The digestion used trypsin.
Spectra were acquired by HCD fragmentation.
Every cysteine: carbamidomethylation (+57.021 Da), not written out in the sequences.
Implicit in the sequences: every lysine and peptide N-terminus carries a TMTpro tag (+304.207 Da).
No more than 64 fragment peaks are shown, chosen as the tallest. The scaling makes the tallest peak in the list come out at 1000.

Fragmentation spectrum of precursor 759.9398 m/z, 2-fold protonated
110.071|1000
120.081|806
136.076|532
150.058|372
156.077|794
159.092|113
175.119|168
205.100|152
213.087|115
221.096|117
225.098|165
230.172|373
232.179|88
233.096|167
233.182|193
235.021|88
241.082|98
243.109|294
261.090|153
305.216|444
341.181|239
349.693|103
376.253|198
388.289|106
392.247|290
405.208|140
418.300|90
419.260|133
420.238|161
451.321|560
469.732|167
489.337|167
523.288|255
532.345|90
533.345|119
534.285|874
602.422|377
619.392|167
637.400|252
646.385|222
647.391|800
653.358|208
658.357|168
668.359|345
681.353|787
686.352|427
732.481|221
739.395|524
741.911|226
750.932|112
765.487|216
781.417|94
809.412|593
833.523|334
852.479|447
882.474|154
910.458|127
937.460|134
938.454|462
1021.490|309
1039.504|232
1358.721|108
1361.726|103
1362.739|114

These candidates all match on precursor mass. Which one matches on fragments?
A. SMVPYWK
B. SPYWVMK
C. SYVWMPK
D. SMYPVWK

Result: D, SMYPVWK.

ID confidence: 95%
Peak identities: 136.076 Y immonium; 159.092 W immonium; 305.216 whole tag; 392.247 b1; 451.321 y1; 523.288 b2; 619.392 y2-H2O; 637.400 y2; 658.357 a3; 686.352 b3; 750.932 parent-H2O++; 833.523 y4; 882.474 b5